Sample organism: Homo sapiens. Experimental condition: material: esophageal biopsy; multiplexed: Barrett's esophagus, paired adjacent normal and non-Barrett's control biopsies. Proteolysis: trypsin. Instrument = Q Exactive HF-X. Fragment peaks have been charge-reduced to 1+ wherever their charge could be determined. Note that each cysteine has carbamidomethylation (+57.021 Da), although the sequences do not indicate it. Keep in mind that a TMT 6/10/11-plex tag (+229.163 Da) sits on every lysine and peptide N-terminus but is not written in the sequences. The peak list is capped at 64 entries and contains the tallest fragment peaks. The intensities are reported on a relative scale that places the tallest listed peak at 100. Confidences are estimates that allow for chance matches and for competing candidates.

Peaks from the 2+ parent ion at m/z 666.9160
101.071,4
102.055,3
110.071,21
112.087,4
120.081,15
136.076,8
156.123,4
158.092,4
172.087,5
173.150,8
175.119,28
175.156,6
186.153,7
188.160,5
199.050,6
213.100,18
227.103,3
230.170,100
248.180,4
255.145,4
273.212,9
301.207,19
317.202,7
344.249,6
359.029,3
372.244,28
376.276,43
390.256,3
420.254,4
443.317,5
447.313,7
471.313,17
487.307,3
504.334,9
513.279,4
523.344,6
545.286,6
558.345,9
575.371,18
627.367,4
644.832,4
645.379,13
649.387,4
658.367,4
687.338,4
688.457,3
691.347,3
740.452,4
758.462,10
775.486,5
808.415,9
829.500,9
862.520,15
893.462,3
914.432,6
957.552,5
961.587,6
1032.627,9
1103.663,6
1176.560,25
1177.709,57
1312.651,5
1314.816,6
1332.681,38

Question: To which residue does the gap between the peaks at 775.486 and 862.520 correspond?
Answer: The residue matching the gap of 87.034 is serine (S), residue mass 87.032.

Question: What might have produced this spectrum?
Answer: AAVSSIAQK [99%]

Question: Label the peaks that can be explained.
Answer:
m/z 376.28: y_1
m/z 504.33: y_2
m/z 575.37: y_3
m/z 688.46: y_4
m/z 775.49: y_5
m/z 862.52: y_6
m/z 961.59: y_7
m/z 1032.63: y_8
m/z 301.21: b_1
m/z 372.24: b_2
m/z 471.31: b_3
m/z 558.35: b_4
m/z 645.38: b_5
m/z 758.46: b_6
m/z 829.50: b_7
m/z 957.55: b_8
m/z 487.31: y_2-NH3
m/z 627.37: b_5-H2O
m/z 740.45: b_6-H2O
m/z 273.21: a_1
m/z 344.25: a_2
m/z 443.32: a_3
m/z 101.07: Imm-Q
m/z 230.17: cleaved tag